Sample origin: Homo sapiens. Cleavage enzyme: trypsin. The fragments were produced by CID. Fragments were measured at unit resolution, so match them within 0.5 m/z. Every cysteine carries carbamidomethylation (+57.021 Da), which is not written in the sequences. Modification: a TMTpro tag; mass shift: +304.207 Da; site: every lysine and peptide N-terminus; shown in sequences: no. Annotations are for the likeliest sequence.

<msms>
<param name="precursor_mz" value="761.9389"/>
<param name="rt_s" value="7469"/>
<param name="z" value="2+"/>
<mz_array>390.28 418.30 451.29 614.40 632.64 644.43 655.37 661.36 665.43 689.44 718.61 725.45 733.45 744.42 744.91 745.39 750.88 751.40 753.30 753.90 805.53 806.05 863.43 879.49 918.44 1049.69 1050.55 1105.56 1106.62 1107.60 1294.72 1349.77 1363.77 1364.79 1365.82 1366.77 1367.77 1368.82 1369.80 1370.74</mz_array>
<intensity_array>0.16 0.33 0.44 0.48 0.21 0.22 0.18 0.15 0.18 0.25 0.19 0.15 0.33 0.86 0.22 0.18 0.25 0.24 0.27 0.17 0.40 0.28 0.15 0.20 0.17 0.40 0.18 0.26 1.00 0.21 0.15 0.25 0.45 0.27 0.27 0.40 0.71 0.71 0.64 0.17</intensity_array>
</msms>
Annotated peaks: a1 (390.28) | b1 (418.30) | y6 (644.43) | b3 (661.36) | precursor-NH3(2+) (753.90) | b5 (879.49) | b6-H2O (918.44) | b7 (1049.69) | b7 iso1 (1050.55) | y10 (1105.56) | b8 (1106.62) | b8 iso1 (1107.60)
Leading candidate: IGWAFGLGLER, 0.95
Modifications: only the fixed ones; Formula: C66[13C]7H112N16[15N]2O17; Matched intensity: 27%; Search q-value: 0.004; Protein's organism: Homo sapiens; Measured neutral mass: 1521.863 Da